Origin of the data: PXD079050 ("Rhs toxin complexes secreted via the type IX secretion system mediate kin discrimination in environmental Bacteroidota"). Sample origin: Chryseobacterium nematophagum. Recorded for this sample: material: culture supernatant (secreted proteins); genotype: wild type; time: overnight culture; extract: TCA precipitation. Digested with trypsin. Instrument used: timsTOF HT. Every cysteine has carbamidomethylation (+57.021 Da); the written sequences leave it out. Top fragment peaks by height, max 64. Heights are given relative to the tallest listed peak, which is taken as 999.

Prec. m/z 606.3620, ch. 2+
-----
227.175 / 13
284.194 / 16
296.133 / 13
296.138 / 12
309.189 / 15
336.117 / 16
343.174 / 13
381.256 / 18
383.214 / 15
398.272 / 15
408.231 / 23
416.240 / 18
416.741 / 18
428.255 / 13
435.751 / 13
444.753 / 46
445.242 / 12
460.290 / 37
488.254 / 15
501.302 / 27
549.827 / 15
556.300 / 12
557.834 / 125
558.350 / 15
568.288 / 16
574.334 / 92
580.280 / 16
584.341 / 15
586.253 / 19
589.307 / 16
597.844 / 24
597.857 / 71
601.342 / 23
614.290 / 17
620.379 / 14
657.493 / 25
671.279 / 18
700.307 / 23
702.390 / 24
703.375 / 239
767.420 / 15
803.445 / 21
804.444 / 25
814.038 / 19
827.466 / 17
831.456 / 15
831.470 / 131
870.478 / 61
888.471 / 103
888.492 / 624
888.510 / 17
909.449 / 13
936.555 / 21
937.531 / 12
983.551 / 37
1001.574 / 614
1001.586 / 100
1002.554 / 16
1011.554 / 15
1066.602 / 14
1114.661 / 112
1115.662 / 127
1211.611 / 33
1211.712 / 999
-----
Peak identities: 460.290 y4, 574.334 y5, 703.375 y6, 831.470 y7, 416.240 y7++, 888.492 y8, 444.753 y8++, 1001.574 y9, 1114.661 y10, 557.834 y10++, 381.256 b4, 936.555 b9, 870.478 y8-H2O, 620.379 b6-H2O, 597.844 precursor-NH3++, 1211.712 precursor, 227.175 int. LI, 428.255 int. IGKE, 416.741 y7++ M+1, 1115.662 y10 M+1
Plausible peptides:
- PLIGKENAITR 0.99
Elemental formula: C53H94N16O16 | Monoisotopic mass: 1210.7034 Da | Error: +5.0 ppm | Share of listed intensity explained: 77% | Neutral mass: 1210.709 Da | Specificity: one end was not made by the enzyme | Order taken from the database: A8-I9, T10-R11